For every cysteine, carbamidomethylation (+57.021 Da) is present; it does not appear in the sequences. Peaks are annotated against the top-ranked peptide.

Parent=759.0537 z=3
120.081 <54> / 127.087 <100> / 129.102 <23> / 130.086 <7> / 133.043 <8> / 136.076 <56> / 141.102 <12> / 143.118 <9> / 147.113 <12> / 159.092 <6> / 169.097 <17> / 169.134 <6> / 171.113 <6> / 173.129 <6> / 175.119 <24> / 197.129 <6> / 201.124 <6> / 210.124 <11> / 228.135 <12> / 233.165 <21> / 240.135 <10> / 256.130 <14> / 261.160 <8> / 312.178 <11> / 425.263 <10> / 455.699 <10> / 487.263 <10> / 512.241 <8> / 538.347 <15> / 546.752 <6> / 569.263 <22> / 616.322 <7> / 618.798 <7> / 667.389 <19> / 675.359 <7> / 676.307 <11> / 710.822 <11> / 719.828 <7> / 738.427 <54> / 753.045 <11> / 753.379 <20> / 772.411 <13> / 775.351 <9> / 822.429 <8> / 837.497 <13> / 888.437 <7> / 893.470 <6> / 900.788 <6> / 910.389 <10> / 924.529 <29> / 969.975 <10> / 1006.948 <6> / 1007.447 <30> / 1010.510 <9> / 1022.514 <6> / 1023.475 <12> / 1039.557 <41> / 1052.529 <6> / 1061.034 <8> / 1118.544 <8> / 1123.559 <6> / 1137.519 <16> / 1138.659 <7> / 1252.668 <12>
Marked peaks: 175.12 = y1, 675.36 = y6, 822.43 = y7, 893.47 = y8, 1022.51 = y9, 1123.56 = y10, 969.98 = y18(2+), 618.80 = b12-17(2+), 753.05 = prec-18(3+), 753.38 = prec-17(3+), 120.08 = immonium F
Best match: KAHEASQADTLTEAFGQFAPR
Estimated probability: 0.90
Chemical formula: C99H151N29O33
Calculated monoisotopic mass: 2274.1029 Da
Precursor error: +16.0 ppm
Measured neutral mass: 2274.139 Da

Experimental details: Material from Bombyx mori was analysed. Conditions of this sample: extract: HILIC glycopeptide enrichment, trypsin in-solution digest. Digest: trypsin. The spectra come from Q Exactive HF, and fragmentation was by HCD.